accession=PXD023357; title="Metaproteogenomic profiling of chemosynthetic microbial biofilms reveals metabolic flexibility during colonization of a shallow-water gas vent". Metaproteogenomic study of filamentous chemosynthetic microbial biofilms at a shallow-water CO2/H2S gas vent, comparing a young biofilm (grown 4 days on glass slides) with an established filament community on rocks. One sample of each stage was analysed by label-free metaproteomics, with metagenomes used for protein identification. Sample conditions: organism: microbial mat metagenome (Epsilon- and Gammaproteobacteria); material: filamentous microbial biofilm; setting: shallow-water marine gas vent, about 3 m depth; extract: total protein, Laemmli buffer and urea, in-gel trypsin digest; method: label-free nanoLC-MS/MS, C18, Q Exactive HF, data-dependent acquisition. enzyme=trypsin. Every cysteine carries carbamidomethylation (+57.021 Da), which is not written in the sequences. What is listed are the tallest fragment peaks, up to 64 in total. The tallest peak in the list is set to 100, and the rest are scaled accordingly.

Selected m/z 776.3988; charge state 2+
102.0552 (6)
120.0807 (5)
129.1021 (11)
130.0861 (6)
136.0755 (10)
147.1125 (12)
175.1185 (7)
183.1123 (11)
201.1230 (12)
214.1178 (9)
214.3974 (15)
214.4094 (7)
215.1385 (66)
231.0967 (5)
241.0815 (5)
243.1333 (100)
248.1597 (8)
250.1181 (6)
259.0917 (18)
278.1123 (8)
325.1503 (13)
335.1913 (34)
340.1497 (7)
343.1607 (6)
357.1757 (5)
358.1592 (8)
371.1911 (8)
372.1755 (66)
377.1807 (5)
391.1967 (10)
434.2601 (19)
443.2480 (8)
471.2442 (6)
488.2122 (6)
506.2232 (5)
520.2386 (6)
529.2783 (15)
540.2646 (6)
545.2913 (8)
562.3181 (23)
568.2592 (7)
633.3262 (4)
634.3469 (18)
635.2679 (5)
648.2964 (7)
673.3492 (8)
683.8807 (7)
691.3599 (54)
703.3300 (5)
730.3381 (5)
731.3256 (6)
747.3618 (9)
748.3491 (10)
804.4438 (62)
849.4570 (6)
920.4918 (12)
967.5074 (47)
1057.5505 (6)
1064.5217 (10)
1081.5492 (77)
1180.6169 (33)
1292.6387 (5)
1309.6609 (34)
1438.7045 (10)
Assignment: IEEVNYIEQVSTK (0.90)
PTMs: none
Elemental formula: C68H110N16O25
Mass error: +0.2 ppm
Backbone bonds with an ion: 12 of 12
Peak identities: 147.1125 (y1) | 248.1597 (y2) | 335.1913 (y3) | 434.2601 (y4) | 562.3181 (y5) | 691.3599 (y6) | 804.4438 (y7) | 967.5074 (y8) | 1081.5492 (y9) | 1180.6169 (y10) | 1309.6609 (y11) | 1438.7045 (y12) | 243.1333 (b2) | 372.1755 (b3) | 471.2442 (b4) | 748.3491 (b6) | 129.1021 (y1-18) | 130.0861 (y1-17) | 545.2913 (y5-17) | 673.3492 (y6-18) | 1064.5217 (y9-17) | 1292.6387 (y11-17) | 568.2592 (b5-17) | 730.3381 (b6-18) | 731.3256 (b6-17) | 215.1385 (a2) | 443.2480 (a4) | 214.1178 (int VN) | 231.0967 (int EE-28) | 241.0815 (int EE-18) | 250.1181 (int NY-28) | 259.0917 (int EE) | 278.1123 (int NY) | 325.1503 (int EVN-18) | 340.1497 (int EEV-18) | 343.1607 (int EVN) | 357.1757 (int EQV) | 358.1592 (int EEV) | 371.1911 (int IEQ) | 377.1807 (int VNY) | 391.1967 (int NYI) | 506.2232 (int EVNY) | 520.2386 (int NYIE) | 102.0552 (immonium E) | 136.0755 (immonium Y)